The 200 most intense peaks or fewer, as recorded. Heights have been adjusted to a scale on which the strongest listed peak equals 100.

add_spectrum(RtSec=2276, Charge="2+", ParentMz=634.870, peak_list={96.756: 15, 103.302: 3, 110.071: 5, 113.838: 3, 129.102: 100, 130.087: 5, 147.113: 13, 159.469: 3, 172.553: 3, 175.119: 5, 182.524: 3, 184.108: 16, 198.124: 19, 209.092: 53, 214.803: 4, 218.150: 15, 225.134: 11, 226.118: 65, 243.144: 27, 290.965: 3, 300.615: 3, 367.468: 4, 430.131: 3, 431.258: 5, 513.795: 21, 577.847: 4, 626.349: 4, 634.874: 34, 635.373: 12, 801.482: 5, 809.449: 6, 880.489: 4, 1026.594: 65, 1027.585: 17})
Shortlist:
* NKPQKLENVAK [99%]
PTMs: none | Elemental formula: C55H97N17O17 | Backbone bonds with an ion: 6 of 10 | Neutral mass: 1267.725 Da | Residues whose order the peaks leave open: P3-Q4, K5-E7, N8-V9
Ions assigned:
129.10  y1-H2O
130.09  y1-NH3
147.11  y1
218.15  y2
225.13  b2-H2O
226.12  b2-NH3
243.14  b2
431.26  y4
513.80  y9++
577.85  y10++
801.48  y7
1026.59  y9

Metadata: The sample originates from Trichoplax sp. H2. Digestion of the proteins employed trypsin. The fragmentation method was HCD, and the measurements were made on Q Exactive.